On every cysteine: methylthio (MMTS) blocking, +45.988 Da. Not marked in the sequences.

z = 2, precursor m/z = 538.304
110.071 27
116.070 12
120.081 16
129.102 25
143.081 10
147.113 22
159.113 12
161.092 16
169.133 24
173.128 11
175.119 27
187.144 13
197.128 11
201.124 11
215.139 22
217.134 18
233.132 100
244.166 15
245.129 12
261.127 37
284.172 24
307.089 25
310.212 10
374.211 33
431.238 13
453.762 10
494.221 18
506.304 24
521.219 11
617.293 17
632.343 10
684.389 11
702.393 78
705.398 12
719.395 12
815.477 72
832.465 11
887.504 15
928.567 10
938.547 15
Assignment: M[Oxidation]LIGTIFHK (99%)
Calculated monoisotopic mass: 1074.5896 Da; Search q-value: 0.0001; Organism: Rattus norvegicus
Interpreted peaks: 147.113: y1, 284.172: y2, 702.393: y6, 815.477: y7, 928.567: y8, 261.127: b2, 374.211: b3, 129.102: y1-H2O, 684.389: y6-H2O, 197.128: b2-CH4SO, 310.212: b3-CH4SO, 233.132: a2, 506.304: precursor-CH4SO++, 187.144: int. TI-CO, 215.139: int. TI, 110.071: imm. H, 120.081: imm. F

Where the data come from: The sample was sourced from Rattus norvegicus. Sample details: strain: BXH6 recombinant inbred; material: liver; genotype: Tuft1 nonsense mutant. Protease for the digest: trypsin. Setup: Orbitrap Exploris 480, HCD.